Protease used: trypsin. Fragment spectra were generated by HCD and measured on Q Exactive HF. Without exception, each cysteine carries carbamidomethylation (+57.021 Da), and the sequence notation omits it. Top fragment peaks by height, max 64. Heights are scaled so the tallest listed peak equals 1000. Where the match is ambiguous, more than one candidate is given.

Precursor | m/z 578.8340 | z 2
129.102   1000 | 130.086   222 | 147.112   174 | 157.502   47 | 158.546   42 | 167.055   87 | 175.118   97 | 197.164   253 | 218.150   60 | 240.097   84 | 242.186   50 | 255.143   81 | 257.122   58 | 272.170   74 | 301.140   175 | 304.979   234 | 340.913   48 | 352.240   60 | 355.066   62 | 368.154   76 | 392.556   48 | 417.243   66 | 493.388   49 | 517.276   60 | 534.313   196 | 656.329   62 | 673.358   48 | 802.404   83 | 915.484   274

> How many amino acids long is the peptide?
10 residues long.

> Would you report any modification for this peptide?
None to report.

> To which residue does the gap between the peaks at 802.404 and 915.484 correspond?
The spacing comes out at 113.080. That corresponds to leucine or isoleucine (L/I), residue mass 113.084.

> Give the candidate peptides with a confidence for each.
1. KILEQQQAAK 0.99

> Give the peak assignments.
129.10 (y1-H2O); 130.09 (y1-NH3); 147.11 (y1); 218.15 (y2); 242.19 (b2); 417.24 (y4); 656.33 (y6-NH3); 673.36 (y6); 802.40 (y7); 915.48 (y8)

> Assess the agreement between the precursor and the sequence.
The theoretical m/z is 578.8379, which gives an error of -6.7 ppm.

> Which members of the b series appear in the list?
b2.

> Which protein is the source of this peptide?
Uncharacterized protein C19orf47 homolog (Q8R3Y5), residues 214 to 223 (other genes whose proteins hold it: 1).